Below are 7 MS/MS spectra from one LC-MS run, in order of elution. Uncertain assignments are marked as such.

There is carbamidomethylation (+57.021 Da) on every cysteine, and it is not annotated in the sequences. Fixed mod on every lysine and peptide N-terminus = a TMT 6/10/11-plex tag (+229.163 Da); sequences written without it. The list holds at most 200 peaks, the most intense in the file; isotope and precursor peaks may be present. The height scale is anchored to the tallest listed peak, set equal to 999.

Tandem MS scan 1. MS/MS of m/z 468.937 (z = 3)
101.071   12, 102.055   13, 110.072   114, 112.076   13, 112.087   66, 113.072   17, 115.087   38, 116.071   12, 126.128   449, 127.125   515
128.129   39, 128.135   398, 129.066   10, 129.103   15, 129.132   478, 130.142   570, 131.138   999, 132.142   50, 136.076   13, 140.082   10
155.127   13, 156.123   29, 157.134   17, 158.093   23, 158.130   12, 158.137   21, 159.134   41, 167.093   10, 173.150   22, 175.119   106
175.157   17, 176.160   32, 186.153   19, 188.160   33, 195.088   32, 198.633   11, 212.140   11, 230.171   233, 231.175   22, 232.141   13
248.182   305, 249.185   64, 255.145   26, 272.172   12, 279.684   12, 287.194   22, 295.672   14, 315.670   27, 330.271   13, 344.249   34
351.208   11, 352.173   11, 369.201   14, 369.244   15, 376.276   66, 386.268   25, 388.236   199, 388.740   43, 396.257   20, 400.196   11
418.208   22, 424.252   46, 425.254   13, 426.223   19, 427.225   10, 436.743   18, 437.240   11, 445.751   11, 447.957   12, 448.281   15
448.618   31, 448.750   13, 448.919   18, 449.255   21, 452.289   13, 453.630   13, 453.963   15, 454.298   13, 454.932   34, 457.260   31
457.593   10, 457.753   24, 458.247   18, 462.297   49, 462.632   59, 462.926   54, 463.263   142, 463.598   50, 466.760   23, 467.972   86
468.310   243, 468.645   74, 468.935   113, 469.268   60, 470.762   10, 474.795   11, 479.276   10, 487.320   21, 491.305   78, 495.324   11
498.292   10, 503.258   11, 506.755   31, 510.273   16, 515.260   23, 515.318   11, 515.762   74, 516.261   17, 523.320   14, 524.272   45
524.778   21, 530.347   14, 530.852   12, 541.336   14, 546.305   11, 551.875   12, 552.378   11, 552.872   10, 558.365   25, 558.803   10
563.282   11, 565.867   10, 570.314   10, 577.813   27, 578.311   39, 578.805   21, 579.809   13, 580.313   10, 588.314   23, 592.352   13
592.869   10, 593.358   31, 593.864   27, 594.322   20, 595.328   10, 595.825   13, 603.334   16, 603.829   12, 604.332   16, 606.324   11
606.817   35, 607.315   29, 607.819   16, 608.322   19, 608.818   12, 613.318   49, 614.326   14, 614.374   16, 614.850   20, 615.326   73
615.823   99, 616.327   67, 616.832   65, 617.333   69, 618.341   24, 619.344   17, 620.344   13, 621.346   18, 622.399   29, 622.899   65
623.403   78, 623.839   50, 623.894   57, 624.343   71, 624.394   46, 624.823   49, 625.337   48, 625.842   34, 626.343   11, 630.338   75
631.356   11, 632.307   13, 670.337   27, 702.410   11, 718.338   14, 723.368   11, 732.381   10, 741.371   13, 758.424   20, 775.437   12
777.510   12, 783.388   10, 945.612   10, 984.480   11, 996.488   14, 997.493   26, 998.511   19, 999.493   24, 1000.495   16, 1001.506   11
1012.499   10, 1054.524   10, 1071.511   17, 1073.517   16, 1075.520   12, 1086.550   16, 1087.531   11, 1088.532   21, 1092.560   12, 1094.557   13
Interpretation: no reliable match

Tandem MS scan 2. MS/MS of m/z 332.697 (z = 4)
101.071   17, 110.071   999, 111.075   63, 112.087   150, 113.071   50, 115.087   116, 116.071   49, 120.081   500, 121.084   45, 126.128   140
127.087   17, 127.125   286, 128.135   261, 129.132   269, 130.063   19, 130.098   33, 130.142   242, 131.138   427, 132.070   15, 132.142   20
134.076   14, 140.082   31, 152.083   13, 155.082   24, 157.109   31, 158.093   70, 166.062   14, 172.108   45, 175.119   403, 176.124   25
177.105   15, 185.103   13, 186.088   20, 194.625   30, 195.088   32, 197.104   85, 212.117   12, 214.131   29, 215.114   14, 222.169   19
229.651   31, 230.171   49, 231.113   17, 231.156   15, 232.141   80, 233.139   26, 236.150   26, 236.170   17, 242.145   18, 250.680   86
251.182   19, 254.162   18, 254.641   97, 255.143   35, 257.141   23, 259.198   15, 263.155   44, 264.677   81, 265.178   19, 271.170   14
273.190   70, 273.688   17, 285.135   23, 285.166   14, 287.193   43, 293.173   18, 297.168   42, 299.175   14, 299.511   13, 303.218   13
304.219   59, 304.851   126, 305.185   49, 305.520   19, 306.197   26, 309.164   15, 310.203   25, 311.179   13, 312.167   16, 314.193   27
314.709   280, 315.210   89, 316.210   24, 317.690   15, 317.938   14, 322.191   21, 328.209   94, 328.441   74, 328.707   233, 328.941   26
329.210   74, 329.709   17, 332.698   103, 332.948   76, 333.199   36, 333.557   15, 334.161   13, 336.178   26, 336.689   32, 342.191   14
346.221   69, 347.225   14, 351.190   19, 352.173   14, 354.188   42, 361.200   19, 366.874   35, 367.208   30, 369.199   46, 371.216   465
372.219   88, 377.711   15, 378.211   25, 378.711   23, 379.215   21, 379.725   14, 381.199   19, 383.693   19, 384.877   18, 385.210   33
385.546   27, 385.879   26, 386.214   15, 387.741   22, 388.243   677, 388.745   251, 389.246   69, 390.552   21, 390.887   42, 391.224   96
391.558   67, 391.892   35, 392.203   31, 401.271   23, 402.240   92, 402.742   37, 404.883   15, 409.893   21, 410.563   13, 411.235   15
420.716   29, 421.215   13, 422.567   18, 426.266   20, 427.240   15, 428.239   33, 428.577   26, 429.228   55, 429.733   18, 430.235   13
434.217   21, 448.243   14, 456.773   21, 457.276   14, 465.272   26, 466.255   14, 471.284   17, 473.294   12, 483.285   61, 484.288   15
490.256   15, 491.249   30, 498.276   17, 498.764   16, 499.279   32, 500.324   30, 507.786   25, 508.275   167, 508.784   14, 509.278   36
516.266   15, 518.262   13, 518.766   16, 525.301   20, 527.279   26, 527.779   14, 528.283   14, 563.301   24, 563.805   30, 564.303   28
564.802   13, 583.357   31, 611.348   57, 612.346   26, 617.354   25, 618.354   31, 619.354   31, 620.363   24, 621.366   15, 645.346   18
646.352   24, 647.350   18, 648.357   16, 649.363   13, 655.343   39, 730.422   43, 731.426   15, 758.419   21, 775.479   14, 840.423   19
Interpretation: no peptide assigned

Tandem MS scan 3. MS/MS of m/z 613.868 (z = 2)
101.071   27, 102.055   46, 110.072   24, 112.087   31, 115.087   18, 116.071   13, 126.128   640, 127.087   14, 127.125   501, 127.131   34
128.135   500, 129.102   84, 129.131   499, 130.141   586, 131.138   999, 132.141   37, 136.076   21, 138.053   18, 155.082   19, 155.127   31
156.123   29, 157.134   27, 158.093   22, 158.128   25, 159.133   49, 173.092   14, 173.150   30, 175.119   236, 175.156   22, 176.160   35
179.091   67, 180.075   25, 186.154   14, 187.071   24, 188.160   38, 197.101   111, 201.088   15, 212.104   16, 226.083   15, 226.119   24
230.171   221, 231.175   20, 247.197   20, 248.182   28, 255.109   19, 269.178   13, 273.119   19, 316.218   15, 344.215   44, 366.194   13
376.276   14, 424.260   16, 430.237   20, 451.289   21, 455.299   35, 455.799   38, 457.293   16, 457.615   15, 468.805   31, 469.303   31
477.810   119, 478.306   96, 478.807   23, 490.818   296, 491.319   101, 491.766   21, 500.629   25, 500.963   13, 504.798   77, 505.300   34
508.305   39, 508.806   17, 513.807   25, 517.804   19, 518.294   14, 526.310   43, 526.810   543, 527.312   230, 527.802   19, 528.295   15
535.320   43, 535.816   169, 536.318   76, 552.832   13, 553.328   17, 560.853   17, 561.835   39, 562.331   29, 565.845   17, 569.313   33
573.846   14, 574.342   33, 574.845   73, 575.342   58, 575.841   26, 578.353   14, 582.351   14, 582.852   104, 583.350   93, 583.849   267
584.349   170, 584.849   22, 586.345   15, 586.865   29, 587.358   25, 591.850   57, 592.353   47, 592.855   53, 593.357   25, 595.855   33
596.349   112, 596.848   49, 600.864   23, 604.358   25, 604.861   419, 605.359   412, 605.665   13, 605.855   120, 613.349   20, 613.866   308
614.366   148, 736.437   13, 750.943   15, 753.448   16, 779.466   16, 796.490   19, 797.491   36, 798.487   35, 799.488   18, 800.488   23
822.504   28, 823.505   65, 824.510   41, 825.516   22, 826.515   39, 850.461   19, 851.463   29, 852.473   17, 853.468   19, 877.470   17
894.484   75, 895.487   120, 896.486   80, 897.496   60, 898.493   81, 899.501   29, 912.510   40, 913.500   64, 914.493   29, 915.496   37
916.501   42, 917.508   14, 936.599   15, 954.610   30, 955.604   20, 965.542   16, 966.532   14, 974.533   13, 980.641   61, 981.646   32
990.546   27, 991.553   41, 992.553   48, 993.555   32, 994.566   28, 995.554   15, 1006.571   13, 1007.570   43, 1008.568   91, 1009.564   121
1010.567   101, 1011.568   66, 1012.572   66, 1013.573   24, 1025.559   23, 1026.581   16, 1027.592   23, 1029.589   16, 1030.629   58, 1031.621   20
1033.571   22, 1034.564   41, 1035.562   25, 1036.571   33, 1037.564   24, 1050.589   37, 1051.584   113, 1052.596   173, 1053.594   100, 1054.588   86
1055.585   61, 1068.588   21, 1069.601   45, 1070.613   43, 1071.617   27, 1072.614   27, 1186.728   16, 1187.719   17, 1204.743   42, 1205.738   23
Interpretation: no reliable match

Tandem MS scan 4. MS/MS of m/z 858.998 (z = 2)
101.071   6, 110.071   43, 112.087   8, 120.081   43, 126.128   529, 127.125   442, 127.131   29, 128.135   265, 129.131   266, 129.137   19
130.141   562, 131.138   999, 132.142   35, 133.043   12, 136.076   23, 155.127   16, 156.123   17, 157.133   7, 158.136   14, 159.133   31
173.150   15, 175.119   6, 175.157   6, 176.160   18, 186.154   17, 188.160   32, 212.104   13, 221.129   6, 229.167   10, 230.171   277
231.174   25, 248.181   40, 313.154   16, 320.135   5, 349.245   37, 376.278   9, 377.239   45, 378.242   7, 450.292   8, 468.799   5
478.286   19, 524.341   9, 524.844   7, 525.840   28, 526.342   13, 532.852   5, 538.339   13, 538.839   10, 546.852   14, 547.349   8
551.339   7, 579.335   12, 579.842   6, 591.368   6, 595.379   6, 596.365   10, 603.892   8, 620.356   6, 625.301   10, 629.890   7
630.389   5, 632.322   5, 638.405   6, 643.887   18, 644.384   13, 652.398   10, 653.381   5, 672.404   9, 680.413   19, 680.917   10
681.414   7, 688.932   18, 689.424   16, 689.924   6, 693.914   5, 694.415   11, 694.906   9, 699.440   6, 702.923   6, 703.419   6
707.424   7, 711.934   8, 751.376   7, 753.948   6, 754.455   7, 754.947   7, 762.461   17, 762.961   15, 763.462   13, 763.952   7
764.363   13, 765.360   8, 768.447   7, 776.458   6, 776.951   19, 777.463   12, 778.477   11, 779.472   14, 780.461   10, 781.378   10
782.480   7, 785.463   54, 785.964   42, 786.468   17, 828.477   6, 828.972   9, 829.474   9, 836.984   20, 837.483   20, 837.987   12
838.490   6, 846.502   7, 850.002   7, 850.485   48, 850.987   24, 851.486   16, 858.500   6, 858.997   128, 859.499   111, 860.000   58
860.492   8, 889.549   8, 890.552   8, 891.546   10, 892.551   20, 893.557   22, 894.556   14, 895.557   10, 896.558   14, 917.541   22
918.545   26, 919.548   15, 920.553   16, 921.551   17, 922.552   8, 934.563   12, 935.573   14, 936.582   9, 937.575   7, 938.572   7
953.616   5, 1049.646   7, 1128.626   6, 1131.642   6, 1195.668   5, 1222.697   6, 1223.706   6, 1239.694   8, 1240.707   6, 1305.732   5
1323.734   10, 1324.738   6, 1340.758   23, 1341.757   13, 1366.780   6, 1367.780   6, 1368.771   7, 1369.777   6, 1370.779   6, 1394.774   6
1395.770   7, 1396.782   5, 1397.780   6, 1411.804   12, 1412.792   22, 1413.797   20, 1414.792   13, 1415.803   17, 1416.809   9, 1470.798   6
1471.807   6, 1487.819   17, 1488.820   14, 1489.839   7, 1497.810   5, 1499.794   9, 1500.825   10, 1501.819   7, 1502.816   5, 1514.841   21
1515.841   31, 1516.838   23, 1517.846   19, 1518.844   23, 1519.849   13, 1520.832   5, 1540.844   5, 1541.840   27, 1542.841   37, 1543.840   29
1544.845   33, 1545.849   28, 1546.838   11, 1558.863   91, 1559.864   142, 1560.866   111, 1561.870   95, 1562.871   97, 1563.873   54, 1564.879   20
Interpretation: FTTKRPNTFF
Confidence in the match: 60%
Fragment assignments: y2 at 313.154; y5 at 625.301; y8 at 1239.694; y8++ at 620.356; y9 at 1340.758; b1 at 377.239; b2 at 478.286; b3 at 579.335; b5++ at 546.852; b6++ at 595.379; b7++ at 652.398; b8++ at 702.923; b9++ at 776.458; y9-NH3 at 1323.734; b5-NH3++ at 538.339; b7-NH3++ at 643.887; b8-H2O++ at 693.914; b8-NH3++ at 694.415; a1 at 349.245; a2 at 450.292; a3 at 551.339; precursor-NH3++ at 850.485; precursor++ at 858.997; immonium R-NH3 at 112.087; immonium F at 120.081; intact tag at 230.171; reporter ion at 126.128; reporter ion at 127.125; reporter ion at 127.131; reporter ion at 128.135; reporter ion at 129.131; reporter ion at 129.137; reporter ion at 130.141; reporter ion at 131.138; reporter ion isotope at 132.142; intact tag isotope at 231.174; b1 isotope at 378.242; b5-NH3++ isotope at 538.839; b5++ isotope at 547.349; b7-NH3++ isotope at 644.384; b8++ isotope at 703.419; precursor-NH3++ isotope at 850.987; precursor-NH3++ 2nd isotope at 851.486; precursor++ isotope at 859.499; precursor++ 2nd isotope at 860.000; y8 isotope at 1240.707; y9-NH3 isotope at 1324.738; y9 isotope at 1341.757

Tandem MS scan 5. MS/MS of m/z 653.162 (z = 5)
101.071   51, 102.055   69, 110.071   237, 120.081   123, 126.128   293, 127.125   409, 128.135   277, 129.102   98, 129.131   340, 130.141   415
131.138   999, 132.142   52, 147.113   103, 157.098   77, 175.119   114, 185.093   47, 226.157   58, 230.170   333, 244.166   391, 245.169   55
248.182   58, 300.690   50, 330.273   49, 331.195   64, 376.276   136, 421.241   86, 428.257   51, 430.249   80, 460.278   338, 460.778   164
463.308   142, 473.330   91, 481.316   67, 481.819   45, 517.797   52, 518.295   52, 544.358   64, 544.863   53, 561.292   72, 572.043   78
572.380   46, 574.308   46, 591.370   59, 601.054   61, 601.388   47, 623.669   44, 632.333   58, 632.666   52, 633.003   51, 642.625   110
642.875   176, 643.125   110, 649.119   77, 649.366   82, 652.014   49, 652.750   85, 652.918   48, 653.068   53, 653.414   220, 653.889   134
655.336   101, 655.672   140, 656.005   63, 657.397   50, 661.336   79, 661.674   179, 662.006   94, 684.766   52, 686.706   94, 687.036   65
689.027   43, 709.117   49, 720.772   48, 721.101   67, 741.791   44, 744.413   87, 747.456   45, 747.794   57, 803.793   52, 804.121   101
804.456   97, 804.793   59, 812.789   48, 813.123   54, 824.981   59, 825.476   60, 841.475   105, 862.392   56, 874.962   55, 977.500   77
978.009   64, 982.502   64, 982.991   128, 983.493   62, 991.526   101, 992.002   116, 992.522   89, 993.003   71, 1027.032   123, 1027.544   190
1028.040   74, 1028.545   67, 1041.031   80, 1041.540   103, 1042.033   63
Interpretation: no confident match

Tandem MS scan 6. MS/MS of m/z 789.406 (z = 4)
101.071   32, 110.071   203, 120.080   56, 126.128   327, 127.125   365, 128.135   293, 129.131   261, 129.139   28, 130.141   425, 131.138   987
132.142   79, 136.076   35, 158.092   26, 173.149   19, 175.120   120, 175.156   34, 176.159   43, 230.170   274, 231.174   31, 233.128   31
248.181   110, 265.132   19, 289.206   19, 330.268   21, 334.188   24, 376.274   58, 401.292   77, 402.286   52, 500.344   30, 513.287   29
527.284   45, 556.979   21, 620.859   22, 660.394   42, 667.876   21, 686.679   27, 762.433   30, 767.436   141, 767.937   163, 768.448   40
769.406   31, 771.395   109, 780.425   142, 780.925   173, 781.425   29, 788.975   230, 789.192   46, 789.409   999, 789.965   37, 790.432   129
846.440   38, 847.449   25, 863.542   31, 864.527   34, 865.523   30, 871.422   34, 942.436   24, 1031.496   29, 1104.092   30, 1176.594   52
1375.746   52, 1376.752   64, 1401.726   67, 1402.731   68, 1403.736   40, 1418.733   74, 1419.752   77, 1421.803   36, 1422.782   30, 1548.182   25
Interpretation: unassigned

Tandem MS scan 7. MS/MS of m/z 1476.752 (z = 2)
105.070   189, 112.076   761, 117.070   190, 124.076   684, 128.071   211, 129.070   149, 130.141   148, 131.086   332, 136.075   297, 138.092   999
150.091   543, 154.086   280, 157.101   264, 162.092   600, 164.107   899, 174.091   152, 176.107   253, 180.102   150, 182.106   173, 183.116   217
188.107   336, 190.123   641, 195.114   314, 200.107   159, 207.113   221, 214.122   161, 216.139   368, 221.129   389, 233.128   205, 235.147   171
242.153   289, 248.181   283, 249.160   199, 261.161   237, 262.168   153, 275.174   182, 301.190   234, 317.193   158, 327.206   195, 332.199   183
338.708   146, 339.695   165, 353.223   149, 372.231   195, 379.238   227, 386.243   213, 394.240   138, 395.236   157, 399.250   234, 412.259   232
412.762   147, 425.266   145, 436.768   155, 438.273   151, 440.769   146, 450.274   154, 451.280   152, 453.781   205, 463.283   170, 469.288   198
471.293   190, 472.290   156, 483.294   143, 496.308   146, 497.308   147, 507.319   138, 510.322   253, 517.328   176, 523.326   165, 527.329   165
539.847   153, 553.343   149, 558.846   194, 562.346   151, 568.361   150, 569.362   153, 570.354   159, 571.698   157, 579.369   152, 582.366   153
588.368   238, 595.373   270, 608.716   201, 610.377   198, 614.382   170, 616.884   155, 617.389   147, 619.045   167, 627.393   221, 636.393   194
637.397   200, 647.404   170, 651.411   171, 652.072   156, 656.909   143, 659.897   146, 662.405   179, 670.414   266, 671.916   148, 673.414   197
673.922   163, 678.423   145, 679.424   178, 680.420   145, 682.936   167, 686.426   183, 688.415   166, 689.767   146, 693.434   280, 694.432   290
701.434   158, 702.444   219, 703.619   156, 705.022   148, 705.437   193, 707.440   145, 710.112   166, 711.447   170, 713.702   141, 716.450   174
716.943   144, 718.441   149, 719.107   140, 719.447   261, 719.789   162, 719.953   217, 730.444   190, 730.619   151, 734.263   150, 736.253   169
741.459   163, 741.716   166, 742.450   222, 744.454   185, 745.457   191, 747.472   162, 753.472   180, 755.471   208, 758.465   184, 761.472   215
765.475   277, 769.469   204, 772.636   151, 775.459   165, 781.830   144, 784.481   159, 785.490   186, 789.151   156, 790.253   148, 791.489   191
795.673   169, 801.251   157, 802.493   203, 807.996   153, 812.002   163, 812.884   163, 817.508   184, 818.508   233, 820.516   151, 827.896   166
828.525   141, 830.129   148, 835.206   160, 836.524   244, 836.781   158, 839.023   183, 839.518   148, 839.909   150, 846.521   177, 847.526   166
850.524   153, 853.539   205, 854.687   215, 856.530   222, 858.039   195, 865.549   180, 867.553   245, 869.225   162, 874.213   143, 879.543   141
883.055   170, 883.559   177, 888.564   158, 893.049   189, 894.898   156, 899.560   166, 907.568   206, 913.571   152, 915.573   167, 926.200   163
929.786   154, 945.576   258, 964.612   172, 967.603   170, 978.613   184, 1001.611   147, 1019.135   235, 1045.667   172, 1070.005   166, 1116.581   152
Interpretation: unassigned

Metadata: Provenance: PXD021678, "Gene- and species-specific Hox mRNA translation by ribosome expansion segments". The biological source of the sample is Mus musculus. The study asks how a stem-loop in the 5' UTR of mouse Hoxa9 mRNA recruits ribosomes through rRNA expansion segment ES9S. RNA-protein complexes were pulled down with 4xS1m-aptamer fusion RNAs (Hoxa9 elements P3 and P4 in C3H/10T1/2 cell lysate; Hoxa9 IRES180 and an unrelated viral IRES in E11.5 embryo lysate) against an aptamer-only control, and quantified by TMT 6plex. 4xS1m aptamer RNA affinity pulldown from cryomilled lysates, RNase A elution, reduction/alkylation, trypsin digestion, C18 desalting, TMT 6plex labelling; nano-UPLC C18 180 min gradient, Orbitrap Elite data-dependent top-15 HCD. Experimental condition: strain: C3H/10T1/2; material: cell lysate; extract: 4xS1m aptamer RNA pulldown, RNase A eluate. The peptides come from proteins digested with trypsin. Acquired on LTQ Orbitrap Elite with HCD.